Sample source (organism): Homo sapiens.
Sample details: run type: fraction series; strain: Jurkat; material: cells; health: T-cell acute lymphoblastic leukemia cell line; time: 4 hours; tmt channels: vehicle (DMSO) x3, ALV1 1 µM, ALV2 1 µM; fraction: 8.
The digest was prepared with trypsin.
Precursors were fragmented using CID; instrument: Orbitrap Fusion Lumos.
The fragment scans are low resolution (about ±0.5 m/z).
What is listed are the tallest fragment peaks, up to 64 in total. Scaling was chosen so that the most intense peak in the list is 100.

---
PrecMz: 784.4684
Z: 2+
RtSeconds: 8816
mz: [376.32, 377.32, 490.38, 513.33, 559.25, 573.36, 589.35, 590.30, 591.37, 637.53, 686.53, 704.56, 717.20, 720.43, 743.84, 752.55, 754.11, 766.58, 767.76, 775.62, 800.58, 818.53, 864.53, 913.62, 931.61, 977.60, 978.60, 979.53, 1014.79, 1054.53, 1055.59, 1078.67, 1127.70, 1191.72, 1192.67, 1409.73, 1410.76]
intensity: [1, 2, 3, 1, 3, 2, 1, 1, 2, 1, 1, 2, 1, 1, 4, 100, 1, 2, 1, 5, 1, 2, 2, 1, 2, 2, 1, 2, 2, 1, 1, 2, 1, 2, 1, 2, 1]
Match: (tmt)-FLTINIM(ox)NK(tmt) [very strong, 99%]
Modifications: a TMT 6/10/11-plex tag on the N-terminus, oxidation on M7 and a TMT 6/10/11-plex tag on K9; Intensity explained: 12%; Backbone bonds with an ion: 6 of 8; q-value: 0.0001; Protein: Prolyl endopeptidase-like (PREPL, Q4J6C6); Protein positions: 264-272; Precursor neutral mass: 1566.922 Da; Residues the ladder does not order: L2-T3, M7-N8
Fragment ions: y1 376.32; b1 377.32; b3 591.37; b4 704.56; precursor-18(2+) 775.62; b5 818.53; y5 864.53; b6 931.61